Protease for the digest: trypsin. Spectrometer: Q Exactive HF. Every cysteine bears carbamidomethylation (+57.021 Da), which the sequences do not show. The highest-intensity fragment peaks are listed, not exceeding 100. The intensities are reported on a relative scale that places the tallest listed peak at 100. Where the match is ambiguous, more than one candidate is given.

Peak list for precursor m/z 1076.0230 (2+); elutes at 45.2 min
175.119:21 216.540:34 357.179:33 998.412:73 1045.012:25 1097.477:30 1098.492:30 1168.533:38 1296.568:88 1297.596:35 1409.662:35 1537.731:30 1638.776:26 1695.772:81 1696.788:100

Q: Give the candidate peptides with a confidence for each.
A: AGIDVGTQIQAVNGESYTGDR
Reliability: 99%

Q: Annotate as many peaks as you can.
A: 175.119 is y(1), 357.179 is b(4), 998.412 is y(9), 1097.477 is y(10), 1168.533 is y(11), 1296.568 is y(12), 1409.662 is y(13), 1537.731 is y(14), 1638.776 is y(15), 1695.772 is y(16), 1696.788 is y(16)+i